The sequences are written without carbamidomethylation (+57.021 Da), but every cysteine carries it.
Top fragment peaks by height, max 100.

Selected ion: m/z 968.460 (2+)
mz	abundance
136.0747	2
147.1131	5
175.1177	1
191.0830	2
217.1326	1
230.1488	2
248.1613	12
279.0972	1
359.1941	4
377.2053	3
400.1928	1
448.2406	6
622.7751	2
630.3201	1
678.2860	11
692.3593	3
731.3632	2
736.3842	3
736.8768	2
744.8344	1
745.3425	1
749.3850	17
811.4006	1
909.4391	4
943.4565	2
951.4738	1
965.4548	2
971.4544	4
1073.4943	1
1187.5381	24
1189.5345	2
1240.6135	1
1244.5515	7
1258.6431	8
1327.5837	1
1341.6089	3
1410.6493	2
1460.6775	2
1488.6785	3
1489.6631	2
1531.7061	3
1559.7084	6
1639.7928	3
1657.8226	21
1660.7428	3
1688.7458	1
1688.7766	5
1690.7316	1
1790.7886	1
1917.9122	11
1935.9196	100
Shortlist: {"YDGEGRPPVTDGPFAETK": "very high, 99%"}
PTMs: none; Monoisotopic mass: 1934.9010 Da; Share of listed intensity explained: 85%; Cleavages seen: 11 of 17; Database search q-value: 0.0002; Protein: YCII-related domain protein (SRIMR7_36490, A0ABY3ZBH7); Measured neutral mass: 1934.905 Da
Peak labels: 136.0747 Imm-Y, 147.1131 y1+, 230.1488 y2-H2O+, 248.1613 y2+, 279.0972 b2+, 359.1941 y3-H2O+, 377.2053 y3+, 400.1928 int. GEGR, 448.2406 y4+, 622.7751 b12++, 678.2860 b6+, 692.3593 y6+, 731.3632 y7-H2O+, 736.3842 y14++, 744.8344 b14++, 745.3425 b14++ iso1, 749.3850 y7+, 965.4548 y9+, 971.4544 b9+, 1187.5381 b11+, 1240.6135 y12-H2O+, 1244.5515 b12+, 1258.6431 y12+, 1341.6089 b13+, 1460.6775 a14+, 1488.6785 b14+, 1559.7084 b15+, 1639.7928 y16-H2O+, 1657.8226 y16+, 1688.7458 b16+, 1935.9196 precursor+

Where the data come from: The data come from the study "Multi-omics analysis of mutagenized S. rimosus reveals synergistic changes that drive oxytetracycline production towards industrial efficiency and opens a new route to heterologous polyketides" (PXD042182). The sample material stems from Streptomyces rimosus subsp. rimosus. Conditions of this sample: material: cells. Protease used: trypsin. Instrument = Q Exactive HF. Multiply charged fragments may be listed at their singly charged m/z, since the data were charge-deconvoluted.